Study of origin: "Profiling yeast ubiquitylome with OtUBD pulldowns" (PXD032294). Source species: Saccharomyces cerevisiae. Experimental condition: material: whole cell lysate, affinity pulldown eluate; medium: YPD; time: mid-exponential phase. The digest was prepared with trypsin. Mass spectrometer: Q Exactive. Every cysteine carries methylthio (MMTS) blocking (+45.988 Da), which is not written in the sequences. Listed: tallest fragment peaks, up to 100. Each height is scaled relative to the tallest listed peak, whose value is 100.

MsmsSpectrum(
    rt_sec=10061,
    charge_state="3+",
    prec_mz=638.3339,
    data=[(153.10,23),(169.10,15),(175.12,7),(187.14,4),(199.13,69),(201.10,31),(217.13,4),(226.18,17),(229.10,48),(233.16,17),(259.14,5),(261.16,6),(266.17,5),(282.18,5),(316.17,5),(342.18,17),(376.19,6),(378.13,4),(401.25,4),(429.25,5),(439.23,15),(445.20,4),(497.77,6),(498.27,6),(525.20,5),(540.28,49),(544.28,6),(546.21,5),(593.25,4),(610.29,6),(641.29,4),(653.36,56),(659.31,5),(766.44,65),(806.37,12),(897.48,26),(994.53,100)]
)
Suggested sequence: FLDDFPAIPMILTYTR, probability 99%
Precursor error: -0.3 ppm; Cleavages seen: 10 of 15; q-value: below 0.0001; From protein: Mevalonate kinase (ERG12, P07277); Location: 230-245; Precursor neutral mass: 1911.980 Da
Fragment annotation: 994.53 -> y8+ | 766.44 -> y6+ | 653.36 -> y5+ | 540.28 -> y4+ | 229.10 -> int PM | 201.10 -> int PM-CO | 897.48 -> y7+ | 342.18 -> int IPM | 233.16 -> a2+ | 439.23 -> y3+ | 169.10 -> int PA | 806.37 -> b7+ | 175.12 -> y1+ | 261.16 -> b2+ | 376.19 -> b3+ | 498.27 -> y8++ 13C | 497.77 -> y8++ | 259.14 -> y2-NH3+ | 429.25 -> int FPAI | 316.17 -> int FPA | 282.18 -> int PAI | 378.13 -> int DDF